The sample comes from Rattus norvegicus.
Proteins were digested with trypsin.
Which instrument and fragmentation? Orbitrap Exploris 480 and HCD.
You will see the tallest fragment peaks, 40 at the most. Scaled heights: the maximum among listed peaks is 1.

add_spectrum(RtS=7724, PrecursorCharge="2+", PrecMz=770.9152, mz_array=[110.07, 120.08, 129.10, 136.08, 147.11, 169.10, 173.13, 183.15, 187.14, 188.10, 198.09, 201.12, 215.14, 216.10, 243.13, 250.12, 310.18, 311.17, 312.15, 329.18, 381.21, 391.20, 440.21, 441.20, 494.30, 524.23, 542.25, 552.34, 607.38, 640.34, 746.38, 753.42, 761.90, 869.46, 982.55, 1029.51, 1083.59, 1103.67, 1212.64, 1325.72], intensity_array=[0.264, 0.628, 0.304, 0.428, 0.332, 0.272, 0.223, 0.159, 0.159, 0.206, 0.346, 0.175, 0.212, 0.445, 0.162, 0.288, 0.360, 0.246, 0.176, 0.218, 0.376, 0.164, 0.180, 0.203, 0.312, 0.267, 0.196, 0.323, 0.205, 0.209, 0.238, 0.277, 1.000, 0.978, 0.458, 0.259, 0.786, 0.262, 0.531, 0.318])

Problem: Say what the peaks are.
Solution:
y1: 147.11
y2: 310.18
y3: 381.21
y4: 494.30
y5: 607.38
y7: 869.46
y8: 982.55
y9: 1083.59
y10: 1212.64
y11: 1325.72
b2: 216.10
b3: 329.18
y1-H2O: 129.10
b2-H2O: 198.09
b3-H2O: 311.17
b3-NH3: 312.15
b4-H2O: 440.21
b5-NH3: 542.25
b9-H2O: 1029.51
a2: 188.10
p-H2O++: 761.90
internal SL-CO: 173.13
internal TI-CO: 187.14
internal SL: 201.12
internal TI: 215.14
internal LE: 243.13
immonium Y: 136.08

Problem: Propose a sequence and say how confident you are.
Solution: QSLETIC[+45.9877]LLLAYK
Conf.: very high

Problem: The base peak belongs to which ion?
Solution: The peak at m/z 761.90 belongs to p-H2O++, i.e. the whole peptide after loss of water.

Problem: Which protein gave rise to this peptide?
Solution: Serine/threonine-protein phosphatase PP1-alpha catalytic subunit (Ppp1ca, P62138), residues 99 to 111; it is shared, with other genes numbering 4.